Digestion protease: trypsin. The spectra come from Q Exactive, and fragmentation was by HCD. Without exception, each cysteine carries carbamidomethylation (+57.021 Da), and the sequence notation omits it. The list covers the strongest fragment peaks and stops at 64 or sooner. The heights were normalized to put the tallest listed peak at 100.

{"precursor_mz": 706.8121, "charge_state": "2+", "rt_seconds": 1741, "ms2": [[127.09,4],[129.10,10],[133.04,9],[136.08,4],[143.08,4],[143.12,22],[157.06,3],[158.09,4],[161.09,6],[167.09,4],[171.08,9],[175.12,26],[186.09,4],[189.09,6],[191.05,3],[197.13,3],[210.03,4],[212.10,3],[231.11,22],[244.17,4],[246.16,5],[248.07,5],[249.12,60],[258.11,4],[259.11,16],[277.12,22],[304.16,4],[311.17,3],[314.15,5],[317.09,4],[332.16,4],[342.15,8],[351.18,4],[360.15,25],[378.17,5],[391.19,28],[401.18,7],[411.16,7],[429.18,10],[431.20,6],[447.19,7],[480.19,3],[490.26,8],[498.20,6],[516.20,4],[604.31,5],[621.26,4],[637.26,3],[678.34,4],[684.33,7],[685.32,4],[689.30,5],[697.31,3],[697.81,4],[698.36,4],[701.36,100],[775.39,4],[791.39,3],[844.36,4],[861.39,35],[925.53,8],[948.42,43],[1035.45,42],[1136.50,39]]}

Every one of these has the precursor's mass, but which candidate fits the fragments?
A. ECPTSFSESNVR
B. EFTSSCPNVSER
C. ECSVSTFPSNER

EFTSSCPNVSER, option B.

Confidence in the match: confident, 99%
Matched peaks: immonium C(cam) (133.04), y1-NH3 (158.09), internal-TS-CO (161.09), internal-TS-H2O (171.08), y1 (175.12), internal-TS (189.09), internal-PN (212.10), internal-SC (248.07), a2 (249.12), b2-H2O (259.11), b2 (277.12), y2 (304.16), internal-PNV (311.17), y6 2+ (351.18), b3-H2O (360.15), b3 (378.17), y3 (391.19), y7 2+ (431.20), b4-H2O (447.19), y4 (490.26), y5 (604.31), y6-NH3 (684.33), y6 (701.36), y7-NH3 (844.36), y7 (861.39), y8 (948.42), y9 (1035.45), y10 (1136.50)